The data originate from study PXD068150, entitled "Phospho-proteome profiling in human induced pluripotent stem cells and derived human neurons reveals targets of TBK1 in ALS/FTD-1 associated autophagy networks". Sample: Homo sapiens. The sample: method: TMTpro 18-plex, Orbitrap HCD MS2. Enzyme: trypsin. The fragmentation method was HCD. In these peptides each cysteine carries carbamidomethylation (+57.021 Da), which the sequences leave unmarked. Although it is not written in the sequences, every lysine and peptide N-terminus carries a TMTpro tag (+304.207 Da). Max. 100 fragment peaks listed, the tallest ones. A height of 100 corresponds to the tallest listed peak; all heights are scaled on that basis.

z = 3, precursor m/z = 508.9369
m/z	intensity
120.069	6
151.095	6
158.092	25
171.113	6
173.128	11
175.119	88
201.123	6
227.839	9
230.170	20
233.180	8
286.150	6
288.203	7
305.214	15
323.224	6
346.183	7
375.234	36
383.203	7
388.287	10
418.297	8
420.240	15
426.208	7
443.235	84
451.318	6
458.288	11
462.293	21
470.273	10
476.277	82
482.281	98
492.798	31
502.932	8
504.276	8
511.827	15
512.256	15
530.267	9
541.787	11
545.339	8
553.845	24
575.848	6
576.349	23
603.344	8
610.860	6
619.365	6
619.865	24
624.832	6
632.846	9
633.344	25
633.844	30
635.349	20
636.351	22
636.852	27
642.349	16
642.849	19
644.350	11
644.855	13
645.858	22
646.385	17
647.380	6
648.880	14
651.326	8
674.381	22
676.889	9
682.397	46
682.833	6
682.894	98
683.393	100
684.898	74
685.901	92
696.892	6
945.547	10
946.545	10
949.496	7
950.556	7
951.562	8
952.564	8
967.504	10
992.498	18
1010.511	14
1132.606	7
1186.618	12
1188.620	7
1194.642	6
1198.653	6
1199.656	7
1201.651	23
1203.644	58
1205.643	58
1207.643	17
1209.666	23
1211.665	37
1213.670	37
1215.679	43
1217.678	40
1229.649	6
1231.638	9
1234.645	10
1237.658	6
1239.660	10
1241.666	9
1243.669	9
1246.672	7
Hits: {"LGGGGLRS(ph)PGGGR": "99%"}
PTMs: phosphorylation on S8
Chemical formula: C54[13C]7H107N20[15N]2O21P
Precursor error: -0.4 ppm
Backbone bonds with an ion: 6 of 12
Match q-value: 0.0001
Organism: Homo sapiens
Precursor neutral mass: 1523.789 Da
Annotation: 158.092 (y1-NH3), 175.119 (y1), 305.214 (cleaved tag), 346.183 (y4), 418.297 (b1), 426.208 (y5-NH3), 443.235 (y5), 458.288 (b7(2+)), 476.277 (parent-H3PO4(3+)), 492.798 (b8-H3PO4(2+)), 502.932 (parent-H2O(3+)), 512.256 (y6-H3PO4), 541.787 (b8(2+)), 646.385 (b5)
Another precursor seems to contribute: DKAVESLR [z=3] - 288.203 (y2), 375.234 (y3), 504.276 (y4), 603.344 (y5), 674.381 (y6)